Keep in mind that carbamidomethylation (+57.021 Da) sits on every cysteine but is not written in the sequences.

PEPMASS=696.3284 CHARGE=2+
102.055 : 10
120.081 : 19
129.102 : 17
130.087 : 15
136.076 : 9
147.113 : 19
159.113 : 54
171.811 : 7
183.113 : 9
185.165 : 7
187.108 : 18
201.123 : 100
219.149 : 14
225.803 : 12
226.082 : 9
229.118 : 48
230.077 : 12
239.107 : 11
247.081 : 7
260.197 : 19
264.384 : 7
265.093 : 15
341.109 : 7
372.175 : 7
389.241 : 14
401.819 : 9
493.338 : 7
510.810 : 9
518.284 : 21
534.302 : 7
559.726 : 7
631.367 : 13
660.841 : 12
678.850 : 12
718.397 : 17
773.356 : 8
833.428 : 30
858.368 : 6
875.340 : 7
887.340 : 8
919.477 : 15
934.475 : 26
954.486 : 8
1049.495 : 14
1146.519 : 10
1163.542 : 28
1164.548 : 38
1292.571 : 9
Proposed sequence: VENDTDSLEELK
Probability: 0.99
Other possibilities: n/a
Modified residues: none; Explained intensity: 60%; Bonds covered: 11 of 11; Neutral mass: 1390.642 Da
Fragment matches: y1 147.113, y2 260.197, y3 389.241, y4 518.284, y5 631.367, y6 718.397, y7 833.428, y8 934.475, y9 1049.495, y10 1163.542, y11 1292.571, b2 229.118, y1-H2O 129.102, y1-NH3 130.087, y10-NH3 1146.519, a2 201.123, ND internal 230.077, LEE internal 372.175, Imm-E 102.055, y10 13C 1164.548

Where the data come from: The sample: organism: Arabidopsis thaliana; strain: Col-0; material: purified chloroplasts from rosette leaves; time: about 9 weeks after sowing; medium: potting mix, short day (10 h light); extract: PreOmics iST lysis, S-trap tryptic digest. The peptides come from proteins digested with trypsin. Precursors were fragmented using HCD; instrument: Q Exactive HF.